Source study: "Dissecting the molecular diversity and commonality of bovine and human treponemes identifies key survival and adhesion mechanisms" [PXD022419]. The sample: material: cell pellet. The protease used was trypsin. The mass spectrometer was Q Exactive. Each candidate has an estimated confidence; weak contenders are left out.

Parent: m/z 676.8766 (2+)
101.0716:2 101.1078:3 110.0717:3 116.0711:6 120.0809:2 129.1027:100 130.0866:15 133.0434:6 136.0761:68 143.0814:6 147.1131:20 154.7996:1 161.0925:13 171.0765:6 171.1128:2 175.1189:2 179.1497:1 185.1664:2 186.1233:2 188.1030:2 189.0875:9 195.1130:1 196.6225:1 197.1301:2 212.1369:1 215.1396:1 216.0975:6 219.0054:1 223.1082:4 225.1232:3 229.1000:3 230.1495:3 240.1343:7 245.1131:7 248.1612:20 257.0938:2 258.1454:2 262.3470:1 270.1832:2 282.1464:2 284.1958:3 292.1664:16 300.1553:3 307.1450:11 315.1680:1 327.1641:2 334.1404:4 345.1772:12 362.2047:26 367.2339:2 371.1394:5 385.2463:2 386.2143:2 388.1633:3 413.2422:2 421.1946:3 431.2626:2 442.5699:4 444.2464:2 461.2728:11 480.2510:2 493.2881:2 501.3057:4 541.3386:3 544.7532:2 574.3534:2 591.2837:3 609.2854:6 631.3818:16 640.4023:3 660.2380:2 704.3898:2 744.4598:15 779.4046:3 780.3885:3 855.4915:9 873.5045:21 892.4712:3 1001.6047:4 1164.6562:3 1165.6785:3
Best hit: TSYKELGLVNTK
How sure: high
Calculated mass: 1351.7347 Da
Matched intensity: 79%
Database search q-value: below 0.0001
Measured neutral mass: 1351.739 Da
Residues whose order the peaks leave open: T1-S2
Interpreted peaks: 101.1078: K immonium | 129.1027: y(1)-18 | 130.0866: y(1)-17 | 136.0761: Y immonium | 147.1131: y(1) | 161.0925: a(2) | 171.0765: b(2)-18 | 171.1128: int LG | 188.1030: int NT-28 | 189.0875: b(2) | 216.0975: int NT | 230.1495: y(2)-18 | 240.1343: int KE-18 | 248.1612: y(2) | 258.1454: int KE | 270.1832: int GLV | 282.1464: int ELG-18 | 284.1958: int LGL | 292.1664: int YK | 300.1553: int ELG | 315.1680: int VNT | 334.1404: b(3)-18 | 345.1772: y(3)-17 | 362.2047: y(3) | 413.2422: int ELGL | 444.2464: y(4)-17 | 461.2728: y(4) | 480.2510: b(4) | 501.3057: y(9)^2+ | 574.3534: y(5) | 591.2837: b(5)-18 | 609.2854: b(5) | 631.3818: y(6) | 744.4598: y(7) | 779.4046: b(7) | 855.4915: y(8)-18 | 873.5045: y(8) | 892.4712: b(8) | 1001.6047: y(9) | 1164.6562: y(10)